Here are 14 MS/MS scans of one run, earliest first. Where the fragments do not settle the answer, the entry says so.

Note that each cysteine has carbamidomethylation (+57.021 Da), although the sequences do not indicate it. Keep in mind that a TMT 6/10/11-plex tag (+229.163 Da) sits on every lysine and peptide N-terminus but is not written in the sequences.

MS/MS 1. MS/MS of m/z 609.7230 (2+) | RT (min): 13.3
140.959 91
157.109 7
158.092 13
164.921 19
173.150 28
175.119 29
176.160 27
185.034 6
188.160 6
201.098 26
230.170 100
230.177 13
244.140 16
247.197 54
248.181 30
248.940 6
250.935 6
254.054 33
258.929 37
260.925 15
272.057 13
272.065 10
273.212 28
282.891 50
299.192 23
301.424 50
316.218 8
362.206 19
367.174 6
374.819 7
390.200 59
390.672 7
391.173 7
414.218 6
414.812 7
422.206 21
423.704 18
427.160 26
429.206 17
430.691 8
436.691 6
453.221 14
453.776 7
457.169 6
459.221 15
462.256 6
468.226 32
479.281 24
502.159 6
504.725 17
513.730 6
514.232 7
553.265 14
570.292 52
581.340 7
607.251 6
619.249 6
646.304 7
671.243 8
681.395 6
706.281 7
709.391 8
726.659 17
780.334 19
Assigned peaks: -
Interpretation: none found
Measured neutral mass: 1217.431 Da

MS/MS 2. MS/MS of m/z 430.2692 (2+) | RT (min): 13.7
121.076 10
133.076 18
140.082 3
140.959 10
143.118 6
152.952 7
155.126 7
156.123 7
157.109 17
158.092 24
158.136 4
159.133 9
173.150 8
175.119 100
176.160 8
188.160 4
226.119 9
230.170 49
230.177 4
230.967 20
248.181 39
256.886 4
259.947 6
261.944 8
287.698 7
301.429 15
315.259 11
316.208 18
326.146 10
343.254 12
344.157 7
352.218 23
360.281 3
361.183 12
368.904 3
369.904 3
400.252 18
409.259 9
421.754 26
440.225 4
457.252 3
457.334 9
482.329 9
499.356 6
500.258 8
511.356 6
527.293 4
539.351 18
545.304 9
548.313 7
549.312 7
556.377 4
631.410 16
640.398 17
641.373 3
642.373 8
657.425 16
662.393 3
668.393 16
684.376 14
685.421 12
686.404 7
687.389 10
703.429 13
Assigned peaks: -
Interpretation: unknown
Measured neutral mass: 858.524 Da

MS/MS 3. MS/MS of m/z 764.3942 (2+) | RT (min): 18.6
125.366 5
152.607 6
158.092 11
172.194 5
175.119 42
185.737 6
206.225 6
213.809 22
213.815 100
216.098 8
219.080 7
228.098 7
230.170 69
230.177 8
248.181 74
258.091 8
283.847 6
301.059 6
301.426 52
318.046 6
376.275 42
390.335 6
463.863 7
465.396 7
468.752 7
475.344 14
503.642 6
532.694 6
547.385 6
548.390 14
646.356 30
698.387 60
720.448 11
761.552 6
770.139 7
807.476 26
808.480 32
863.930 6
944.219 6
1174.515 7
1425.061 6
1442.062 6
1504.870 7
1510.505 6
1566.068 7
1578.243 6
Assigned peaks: -
Interpretation: no reliable match
Measured neutral mass: 1526.774 Da

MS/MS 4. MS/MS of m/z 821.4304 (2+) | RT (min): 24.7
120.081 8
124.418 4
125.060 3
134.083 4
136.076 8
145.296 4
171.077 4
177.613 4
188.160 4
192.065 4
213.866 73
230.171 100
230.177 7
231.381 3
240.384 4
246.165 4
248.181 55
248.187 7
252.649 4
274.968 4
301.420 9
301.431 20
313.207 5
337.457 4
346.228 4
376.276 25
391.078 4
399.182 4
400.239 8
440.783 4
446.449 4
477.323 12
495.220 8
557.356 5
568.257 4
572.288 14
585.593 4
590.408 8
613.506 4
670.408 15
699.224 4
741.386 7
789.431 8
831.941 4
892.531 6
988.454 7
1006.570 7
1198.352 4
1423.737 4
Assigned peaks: 230.171 = tag ion | 376.276 = y1 | 400.239 = b2-CH4SO | 477.323 = y2 | 572.288 = b4-CH4SO | 590.408 = y3 | 789.431 = prec-CH4SO^2 | 892.531 = y6 | 988.454 = b8-CH4SO | 1006.570 = y7
Interpretation: M(ox)SGDNSSQLTK
Probability: 80%
Measured neutral mass: 1640.846 Da

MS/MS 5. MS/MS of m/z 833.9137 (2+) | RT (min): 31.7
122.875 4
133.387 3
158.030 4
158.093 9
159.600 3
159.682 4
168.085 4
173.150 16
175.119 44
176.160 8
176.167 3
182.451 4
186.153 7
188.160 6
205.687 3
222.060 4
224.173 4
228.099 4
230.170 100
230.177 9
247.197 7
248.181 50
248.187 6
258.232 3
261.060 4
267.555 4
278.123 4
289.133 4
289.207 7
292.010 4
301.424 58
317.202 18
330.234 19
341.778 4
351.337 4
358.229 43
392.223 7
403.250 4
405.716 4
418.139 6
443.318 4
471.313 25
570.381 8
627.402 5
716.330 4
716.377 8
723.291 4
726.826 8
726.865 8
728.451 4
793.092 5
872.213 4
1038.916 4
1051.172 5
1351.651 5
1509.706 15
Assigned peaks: 158.093 = y1-NH3 | 175.119 = y1 | 230.170 = tag ion | 289.133 = y2-NH3 | 330.234 = a1 | 358.229 = b1 | 418.139 = int. CEQ | 443.318 = a2 | 471.313 = b2 | 570.381 = b3 | 627.402 = b4 | 723.291 = y5 | 728.451 = b5
Interpretation: QLVGTSECEQMR
Probability: 80%
Measured neutral mass: 1665.813 Da

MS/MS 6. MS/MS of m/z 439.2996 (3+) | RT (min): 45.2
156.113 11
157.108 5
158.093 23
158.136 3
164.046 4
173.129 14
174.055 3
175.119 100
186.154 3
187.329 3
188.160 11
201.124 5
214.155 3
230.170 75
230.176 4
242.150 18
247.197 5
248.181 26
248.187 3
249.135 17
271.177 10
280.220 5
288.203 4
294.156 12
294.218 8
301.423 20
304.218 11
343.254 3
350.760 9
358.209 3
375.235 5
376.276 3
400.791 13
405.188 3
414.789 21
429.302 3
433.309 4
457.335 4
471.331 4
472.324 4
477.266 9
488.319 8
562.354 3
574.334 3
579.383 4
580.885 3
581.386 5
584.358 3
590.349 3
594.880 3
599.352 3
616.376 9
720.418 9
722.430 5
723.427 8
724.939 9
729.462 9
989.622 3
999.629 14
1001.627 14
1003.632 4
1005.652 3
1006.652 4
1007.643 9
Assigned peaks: 157.108 = y1-H2O | 158.093 = y1-NH3 | 175.119 = y1 | 230.170 = tag ion | 271.177 = y2-NH3 | 288.203 = y2 | 294.218 = b1^2 | 350.760 = b2^2 | 358.209 = y3-NH3 | 375.235 = y3 | 414.789 = b3^2 | 471.331 = b4^2 | 488.319 = y4 | 599.352 = y5-NH3 | 616.376 = y5 | 729.462 = y6
Interpretation: KLQISIR
Probability: 98%
Mods: only the fixed ones; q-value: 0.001; Source protein: Ubiquitin carboxyl-terminal hydrolase 54 (Usp54, Q8BL06); Measured neutral mass: 1314.877 Da

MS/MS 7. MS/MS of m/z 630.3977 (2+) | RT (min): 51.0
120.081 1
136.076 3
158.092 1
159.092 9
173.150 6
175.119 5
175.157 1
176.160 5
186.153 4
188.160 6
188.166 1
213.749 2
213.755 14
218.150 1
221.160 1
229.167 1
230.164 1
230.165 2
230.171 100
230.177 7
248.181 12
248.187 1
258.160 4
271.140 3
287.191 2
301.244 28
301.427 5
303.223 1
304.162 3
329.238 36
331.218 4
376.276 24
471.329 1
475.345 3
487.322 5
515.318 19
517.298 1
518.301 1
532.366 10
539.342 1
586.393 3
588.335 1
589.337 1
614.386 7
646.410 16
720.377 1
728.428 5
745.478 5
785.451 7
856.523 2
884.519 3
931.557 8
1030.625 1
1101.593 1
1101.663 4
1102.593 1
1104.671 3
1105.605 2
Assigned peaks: 159.092 = imm(W) | 230.171 = tag ion | 271.140 = int. VNG | 301.244 = a1 | 329.238 = b1 | 376.276 = y1 | 475.345 = y2 | 487.322 = a2 | 515.318 = b2 | 532.366 = y3 | 586.393 = a3 | 614.386 = b3 | 646.410 = y4 | 728.428 = b4 | 745.478 = y5 | 785.451 = b5 | 856.523 = a6 | 884.519 = b6 | 931.557 = y6
Interpretation: VWVNGVK
Probability: 90%
Mods: only the fixed ones; Measured neutral mass: 1258.781 Da

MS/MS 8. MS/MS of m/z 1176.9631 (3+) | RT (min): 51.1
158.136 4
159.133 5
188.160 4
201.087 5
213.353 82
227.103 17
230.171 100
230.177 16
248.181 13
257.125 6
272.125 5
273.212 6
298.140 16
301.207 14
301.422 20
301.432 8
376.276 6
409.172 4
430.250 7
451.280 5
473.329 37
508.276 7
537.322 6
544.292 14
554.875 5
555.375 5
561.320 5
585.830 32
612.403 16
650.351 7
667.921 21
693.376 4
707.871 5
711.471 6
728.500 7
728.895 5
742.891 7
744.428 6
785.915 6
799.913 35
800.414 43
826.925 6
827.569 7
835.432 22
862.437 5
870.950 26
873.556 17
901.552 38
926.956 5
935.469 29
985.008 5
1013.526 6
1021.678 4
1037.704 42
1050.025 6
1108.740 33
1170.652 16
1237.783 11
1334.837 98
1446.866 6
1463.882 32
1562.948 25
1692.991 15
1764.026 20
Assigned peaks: -
Interpretation: none found
Measured neutral mass: 3527.867 Da

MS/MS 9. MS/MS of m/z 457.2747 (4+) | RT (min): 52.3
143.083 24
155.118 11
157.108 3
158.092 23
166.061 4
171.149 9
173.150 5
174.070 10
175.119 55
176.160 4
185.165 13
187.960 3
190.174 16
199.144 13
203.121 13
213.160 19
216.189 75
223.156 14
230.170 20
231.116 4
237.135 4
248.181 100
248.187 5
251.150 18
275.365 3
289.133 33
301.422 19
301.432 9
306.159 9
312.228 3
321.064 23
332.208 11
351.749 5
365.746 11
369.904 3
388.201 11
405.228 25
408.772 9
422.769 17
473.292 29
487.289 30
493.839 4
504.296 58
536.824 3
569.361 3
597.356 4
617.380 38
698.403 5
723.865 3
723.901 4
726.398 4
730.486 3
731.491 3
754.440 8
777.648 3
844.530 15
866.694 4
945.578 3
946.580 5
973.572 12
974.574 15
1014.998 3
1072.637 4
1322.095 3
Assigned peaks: -
Interpretation: not identified
Measured neutral mass: 1825.070 Da

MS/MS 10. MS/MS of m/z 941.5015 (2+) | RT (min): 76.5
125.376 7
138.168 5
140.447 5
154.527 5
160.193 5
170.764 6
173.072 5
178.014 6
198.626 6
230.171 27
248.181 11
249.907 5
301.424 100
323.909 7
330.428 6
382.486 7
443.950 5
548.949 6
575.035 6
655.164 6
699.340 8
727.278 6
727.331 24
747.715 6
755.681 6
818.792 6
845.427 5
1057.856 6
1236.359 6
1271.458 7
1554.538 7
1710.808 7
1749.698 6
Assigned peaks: -
Interpretation: none found
Measured neutral mass: 1880.988 Da

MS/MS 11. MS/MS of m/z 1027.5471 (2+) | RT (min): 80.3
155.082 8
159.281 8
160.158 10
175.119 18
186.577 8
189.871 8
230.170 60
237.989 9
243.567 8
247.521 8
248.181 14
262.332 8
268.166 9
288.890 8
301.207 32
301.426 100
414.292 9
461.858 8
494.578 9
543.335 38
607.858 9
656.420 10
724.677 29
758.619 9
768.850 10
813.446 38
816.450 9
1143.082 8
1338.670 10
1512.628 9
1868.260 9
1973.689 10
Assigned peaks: 175.119 = y1 | 230.170 = tag ion | 268.166 = int. PGL | 301.207 = b1 | 414.292 = b2 | 543.335 = b3 | 656.420 = b4 | 813.446 = y7 | 816.450 = b5
Interpretation: ALELCAGPAEPGLLEER
Probability: 98%
Mods: only the fixed ones; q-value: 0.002; Source protein: Nanos homolog 1 (Nanos1, Q80WY3); Measured neutral mass: 2053.080 Da

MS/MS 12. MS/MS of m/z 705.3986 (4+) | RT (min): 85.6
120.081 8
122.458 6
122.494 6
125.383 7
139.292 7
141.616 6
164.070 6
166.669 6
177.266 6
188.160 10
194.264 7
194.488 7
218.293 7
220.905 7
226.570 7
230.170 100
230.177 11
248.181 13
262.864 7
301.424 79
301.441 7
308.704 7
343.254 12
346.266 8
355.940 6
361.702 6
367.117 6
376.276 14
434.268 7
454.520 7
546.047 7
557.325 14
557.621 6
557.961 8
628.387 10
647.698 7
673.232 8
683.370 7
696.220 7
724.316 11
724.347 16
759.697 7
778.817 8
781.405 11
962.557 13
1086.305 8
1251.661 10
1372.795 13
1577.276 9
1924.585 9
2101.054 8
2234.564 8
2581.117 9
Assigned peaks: -
Interpretation: no reliable match
Measured neutral mass: 2817.565 Da

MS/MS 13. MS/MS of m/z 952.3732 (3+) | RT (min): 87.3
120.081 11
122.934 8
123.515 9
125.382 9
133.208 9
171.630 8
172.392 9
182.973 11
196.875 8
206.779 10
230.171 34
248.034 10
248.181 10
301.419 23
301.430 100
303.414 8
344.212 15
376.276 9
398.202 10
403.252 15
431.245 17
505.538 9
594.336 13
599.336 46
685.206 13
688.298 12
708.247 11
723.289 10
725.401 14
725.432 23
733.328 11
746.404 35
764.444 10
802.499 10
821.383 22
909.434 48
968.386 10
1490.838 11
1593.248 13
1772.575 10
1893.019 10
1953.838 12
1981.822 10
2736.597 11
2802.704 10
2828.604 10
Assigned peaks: -
Interpretation: no peptide assigned
Measured neutral mass: 2854.098 Da

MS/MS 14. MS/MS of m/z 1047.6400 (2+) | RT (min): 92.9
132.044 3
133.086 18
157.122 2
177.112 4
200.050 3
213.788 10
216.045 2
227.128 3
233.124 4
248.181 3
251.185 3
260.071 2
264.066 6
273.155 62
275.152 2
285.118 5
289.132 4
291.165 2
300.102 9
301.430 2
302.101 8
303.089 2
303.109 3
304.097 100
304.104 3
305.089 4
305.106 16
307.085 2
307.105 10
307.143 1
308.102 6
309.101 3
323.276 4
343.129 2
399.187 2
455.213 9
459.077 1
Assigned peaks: -
Interpretation: no reliable match
Measured neutral mass: 2093.265 Da

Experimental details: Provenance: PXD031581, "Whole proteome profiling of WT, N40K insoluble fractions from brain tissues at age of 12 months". In terms of species, the sample is from Mus musculus. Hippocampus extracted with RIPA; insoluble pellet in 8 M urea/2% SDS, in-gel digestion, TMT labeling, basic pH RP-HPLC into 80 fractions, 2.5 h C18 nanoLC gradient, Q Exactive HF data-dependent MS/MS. Proteolysis: trypsin. Instrument and fragmentation method: Q Exactive HF, HCD.